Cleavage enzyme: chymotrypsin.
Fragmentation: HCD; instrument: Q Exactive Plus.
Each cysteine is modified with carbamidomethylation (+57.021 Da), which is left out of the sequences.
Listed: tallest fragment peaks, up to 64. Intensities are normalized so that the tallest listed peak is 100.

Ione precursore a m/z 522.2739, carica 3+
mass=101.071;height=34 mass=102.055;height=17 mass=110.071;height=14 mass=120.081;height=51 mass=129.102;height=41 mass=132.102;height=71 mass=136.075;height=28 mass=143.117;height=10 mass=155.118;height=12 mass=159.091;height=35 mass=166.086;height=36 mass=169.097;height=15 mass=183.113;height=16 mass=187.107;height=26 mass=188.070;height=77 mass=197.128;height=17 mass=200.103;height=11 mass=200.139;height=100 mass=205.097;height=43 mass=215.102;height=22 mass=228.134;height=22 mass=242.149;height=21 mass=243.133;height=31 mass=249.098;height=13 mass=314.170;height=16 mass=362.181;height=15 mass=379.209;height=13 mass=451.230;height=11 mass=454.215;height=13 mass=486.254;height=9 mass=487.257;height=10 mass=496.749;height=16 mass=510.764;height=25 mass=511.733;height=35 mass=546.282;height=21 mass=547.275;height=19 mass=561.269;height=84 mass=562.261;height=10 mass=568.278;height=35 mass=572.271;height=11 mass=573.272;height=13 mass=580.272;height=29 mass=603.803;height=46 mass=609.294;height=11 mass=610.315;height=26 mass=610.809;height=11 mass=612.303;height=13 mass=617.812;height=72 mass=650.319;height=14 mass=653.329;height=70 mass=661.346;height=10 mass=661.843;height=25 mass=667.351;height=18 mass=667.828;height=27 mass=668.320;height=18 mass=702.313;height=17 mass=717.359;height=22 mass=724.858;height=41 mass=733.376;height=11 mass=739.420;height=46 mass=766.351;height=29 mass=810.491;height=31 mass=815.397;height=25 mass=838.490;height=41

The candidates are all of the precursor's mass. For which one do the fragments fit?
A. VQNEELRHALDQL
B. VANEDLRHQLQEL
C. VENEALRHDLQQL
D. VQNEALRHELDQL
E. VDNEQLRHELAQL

VDNEQLRHELAQL, labeled E.

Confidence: 99%
Fragment ions:
m/z 132.102: y1+
m/z 733.376: y12++
m/z 215.102: b2+
m/z 496.749: b8++
m/z 561.269: b9++
m/z 617.812: b10++
m/z 653.329: b11++
m/z 717.359: b12++
m/z 242.149: y2-H2O+
m/z 243.133: y2-NH3+
m/z 314.170: y3-NH3+
m/z 667.351: y11-NH3++
m/z 724.858: y12-NH3++
m/z 609.294: b10-NH3++
m/z 187.107: a2+
m/z 101.071: immonium Q
m/z 102.055: immonium E
m/z 110.071: immonium H
Apparently also in the isolation window: QHLYQEWEREF (3+), giving y1+ 166.086, b3+ 379.209, y3+ 451.230, y4+ 580.272, y5+ 766.351